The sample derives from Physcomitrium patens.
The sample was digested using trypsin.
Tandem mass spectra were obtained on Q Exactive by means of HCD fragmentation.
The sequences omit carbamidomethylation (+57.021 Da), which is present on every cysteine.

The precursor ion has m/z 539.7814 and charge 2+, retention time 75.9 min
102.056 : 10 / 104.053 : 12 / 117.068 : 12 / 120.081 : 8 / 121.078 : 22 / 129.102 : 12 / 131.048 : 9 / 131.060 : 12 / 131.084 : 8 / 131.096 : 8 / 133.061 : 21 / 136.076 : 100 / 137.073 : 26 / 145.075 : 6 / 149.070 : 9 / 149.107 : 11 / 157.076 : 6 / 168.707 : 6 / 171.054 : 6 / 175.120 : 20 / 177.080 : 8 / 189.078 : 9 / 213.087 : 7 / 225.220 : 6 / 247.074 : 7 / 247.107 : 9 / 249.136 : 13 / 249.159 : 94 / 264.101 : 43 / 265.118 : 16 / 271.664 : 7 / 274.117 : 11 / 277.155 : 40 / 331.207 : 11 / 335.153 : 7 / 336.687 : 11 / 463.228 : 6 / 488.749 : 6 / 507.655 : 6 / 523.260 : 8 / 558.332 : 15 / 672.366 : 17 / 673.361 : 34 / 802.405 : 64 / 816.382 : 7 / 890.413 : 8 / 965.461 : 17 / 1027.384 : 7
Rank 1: LYEDQVGVR
How sure: very strong
Runners-up: none
Formula: C47H75N13O16 | Theoretical neutral mass: 1077.5455 Da | Error: +2.6 ppm | Bonds covered: 6 of 8 | Organism: Physcomitrium patens | Termini: one end was not made by the enzyme | Order taken from the database: Q5-V6, G7-V8
Marked peaks:
175.120,y1
331.207,y3
558.332,y5
673.361,y6
802.405,y7
965.461,y8
277.155,b2
249.159,a2
102.056,imm E
136.076,imm Y